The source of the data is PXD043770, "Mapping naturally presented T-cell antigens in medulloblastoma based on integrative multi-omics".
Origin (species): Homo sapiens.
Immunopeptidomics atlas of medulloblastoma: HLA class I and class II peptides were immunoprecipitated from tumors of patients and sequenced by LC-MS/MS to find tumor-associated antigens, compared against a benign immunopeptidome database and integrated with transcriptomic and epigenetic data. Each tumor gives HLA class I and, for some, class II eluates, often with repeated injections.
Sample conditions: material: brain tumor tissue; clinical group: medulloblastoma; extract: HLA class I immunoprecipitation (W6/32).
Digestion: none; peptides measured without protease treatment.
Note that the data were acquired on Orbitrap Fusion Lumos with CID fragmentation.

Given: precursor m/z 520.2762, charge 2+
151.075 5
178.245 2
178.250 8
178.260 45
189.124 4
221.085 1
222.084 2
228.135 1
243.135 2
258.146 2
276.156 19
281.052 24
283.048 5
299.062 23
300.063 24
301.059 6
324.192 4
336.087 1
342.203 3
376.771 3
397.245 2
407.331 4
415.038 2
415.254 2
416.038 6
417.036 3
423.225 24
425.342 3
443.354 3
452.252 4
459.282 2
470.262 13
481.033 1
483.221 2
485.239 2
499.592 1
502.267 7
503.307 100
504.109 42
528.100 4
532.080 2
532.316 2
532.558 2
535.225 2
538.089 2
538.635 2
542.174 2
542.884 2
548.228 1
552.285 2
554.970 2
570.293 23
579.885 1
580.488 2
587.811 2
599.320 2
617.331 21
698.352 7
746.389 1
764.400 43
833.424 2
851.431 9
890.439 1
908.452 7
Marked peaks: y2 +GL 189.124 | y3 +S 276.156 | y4 +F 423.225 | y5 +F 570.293 | y6 +Q 698.352 | b2 +EI 243.135 | b3 +V 342.203 | b4 +Q 470.262 | b5 +F 617.331 | b6 +F 764.400 | b7 +S 851.431 | b8 +G 908.452 | y3-18 258.146 | y5-18 552.285 | b3-18 324.192 | b4-18 452.252 | b5-18 599.320 | b6-18 746.389 | b7-18 833.424 | b8-18 890.439
First choice: EIVQFFSGL (high)
Mods: none
Molecular formula: C50H74N10O14
Calculated monoisotopic mass: 1038.5386 Da
Bonds covered: 7 of 8
Neutral mass: 1038.538 Da
Residues the ladder does not order: E1-I2